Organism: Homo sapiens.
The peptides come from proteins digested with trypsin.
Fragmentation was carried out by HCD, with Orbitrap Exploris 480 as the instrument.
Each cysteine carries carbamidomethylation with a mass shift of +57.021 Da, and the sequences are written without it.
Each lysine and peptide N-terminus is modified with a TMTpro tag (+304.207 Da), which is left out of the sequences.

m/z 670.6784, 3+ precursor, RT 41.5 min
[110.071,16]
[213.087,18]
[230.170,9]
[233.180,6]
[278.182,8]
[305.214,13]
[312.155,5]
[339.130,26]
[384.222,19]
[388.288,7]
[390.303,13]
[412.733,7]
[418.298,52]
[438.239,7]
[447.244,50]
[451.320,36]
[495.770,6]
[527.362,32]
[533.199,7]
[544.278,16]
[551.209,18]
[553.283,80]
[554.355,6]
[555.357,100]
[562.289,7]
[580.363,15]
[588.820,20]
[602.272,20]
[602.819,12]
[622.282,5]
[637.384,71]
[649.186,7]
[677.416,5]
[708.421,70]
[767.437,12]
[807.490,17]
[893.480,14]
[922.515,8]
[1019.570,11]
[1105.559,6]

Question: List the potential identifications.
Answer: LHPDGS(ph)PDVAGEK
P(correct): 99%

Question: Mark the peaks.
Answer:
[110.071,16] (H immonium)
[213.087,18] (PD internal)
[230.170,9] (?)
[233.180,6] (?)
[278.182,8] (b(2)²⁺)
[305.214,13] (whole tag)
[312.155,5] (PDV internal)
[339.130,26] (?)
[384.222,19] (b(4)²⁺)
[388.288,7] (?)
[390.303,13] (a(1))
[412.733,7] (b(5)²⁺)
[418.298,52] (b(1))
[438.239,7] (?)
[447.244,50] (b(6)-H3PO4²⁺)
[451.320,36] (y(1))
[495.770,6] (b(7)-H3PO4²⁺)
[527.362,32] (a(2))
[533.199,7] (?)
[544.278,16] (?)
[551.209,18] (?)
[553.283,80] (b(8)-H3PO4²⁺)
[554.355,6] (?)
[555.357,100] (b(2))
[562.289,7] (?)
[580.363,15] (y(2))
[588.820,20] (?)
[602.272,20] (b(8)²⁺)
[602.819,12] (b(9)-H3PO4²⁺)
[622.282,5] (?)
[637.384,71] (y(3))
[649.186,7] (PDGS(ph)PD internal)
[677.416,5] (?)
[708.421,70] (y(4))
[767.437,12] (b(4))
[807.490,17] (y(5))
[893.480,14] (b(6)-H3PO4)
[922.515,8] (y(6))
[1019.570,11] (y(7))
[1105.559,6] (b(8)-H3PO4)

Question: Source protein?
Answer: Treslin (TICRR, Q7Z2Z1), residues 594 to 606.